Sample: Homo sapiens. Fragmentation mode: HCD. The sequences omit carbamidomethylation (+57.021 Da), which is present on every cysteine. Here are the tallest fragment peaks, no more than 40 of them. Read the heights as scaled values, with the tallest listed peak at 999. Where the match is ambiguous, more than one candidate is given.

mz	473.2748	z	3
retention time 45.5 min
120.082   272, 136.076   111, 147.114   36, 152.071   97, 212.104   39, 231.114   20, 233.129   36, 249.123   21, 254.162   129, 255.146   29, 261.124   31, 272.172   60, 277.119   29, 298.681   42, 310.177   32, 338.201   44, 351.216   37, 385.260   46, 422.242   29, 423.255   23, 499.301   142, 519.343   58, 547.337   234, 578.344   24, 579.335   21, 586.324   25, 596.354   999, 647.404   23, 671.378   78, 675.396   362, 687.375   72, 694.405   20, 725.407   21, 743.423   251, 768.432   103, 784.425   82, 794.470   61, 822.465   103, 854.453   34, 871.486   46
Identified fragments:
| m/z | ion |
|---|---|
| 120.082 | imm. F |
| 212.104 | internal-PN |
| 254.162 | b(2) |
| 255.146 | y(2)-NH3 |
| 272.172 | y(2) |
| 298.681 | y(5) 2+ |
| 338.201 | b(6) 2+ |
| 351.216 | b(3) |
| 385.260 | y(3) |
| 422.242 | internal-PPVQ |
| 499.301 | y(4) |
| 519.343 | a(5) |
| 547.337 | b(5) |
| 596.354 | y(5) |
| 647.404 | a(6) |
| 675.396 | b(6) |
| 743.423 | y(6) |
| 794.470 | a(7) |
| 822.465 | b(7) |
| 854.453 | y(7)-NH3 |
| 871.486 | y(7) |
Rank 1: PRPPVQFPNLPR (prob. 0.99)
Modified residues: none
Chemical formula: C66H104N20O15
Error: +2.5 ppm
Explained intensity: 78%
Protein match: Protein DDI1 homolog 2 (DDI2, Q5TDH0)
Protein positions: 82-93
Stretches of unproven order: P1-R2, P4-V5, P11-R12